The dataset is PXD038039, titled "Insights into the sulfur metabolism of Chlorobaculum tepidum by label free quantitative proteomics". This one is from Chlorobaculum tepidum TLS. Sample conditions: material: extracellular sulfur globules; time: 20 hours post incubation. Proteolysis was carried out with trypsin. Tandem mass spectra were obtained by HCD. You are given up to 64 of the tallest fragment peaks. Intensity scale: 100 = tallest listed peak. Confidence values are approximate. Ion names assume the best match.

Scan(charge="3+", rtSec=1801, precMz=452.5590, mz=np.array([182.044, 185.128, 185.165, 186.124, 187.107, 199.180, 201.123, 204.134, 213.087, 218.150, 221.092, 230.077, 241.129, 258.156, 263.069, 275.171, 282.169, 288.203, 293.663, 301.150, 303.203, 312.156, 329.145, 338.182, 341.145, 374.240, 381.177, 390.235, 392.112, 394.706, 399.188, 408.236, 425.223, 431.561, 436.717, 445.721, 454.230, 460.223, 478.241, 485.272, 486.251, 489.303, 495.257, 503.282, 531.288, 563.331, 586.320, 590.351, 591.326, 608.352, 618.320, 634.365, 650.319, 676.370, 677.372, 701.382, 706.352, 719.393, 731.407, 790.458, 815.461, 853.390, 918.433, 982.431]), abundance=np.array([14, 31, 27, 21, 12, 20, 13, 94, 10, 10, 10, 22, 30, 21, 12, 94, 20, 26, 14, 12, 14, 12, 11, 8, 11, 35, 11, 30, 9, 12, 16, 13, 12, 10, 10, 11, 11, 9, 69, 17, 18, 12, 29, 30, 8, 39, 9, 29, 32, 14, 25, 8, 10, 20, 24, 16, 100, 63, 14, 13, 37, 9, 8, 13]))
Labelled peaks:
204.134 → y2 +GK
275.171 → y3 +A
374.240 → y4 +V
503.282 → y5 +E
650.319 → y6 +M[+15.9949]
258.156 → b2 +TR
478.241 → b4 +YG
591.326 → b5 +L
706.352 → b6 +D
853.390 → b7 +M[+15.9949]
982.431 → b8 +E
186.124 → y2-H2O
187.107 → y2-NH3
485.272 → y5-H2O
486.251 → y5-NH3
586.320 → y6-CH4SO
241.129 → b2-NH3
918.433 → b8-CH4SO
563.331 → a5
221.092 → int. YG
263.069 → int. DM[+15.9949]
392.112 → int. DM[+15.9949]E
Ranked matches: {"TRYGLDM[+15.9949]EVAGK": 0.99}
Elemental formula: C57H94N16O20S
Intensity explained: 49%
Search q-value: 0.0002
Residues whose order the peaks leave open: T1-R2, Y3-G4, G11-K12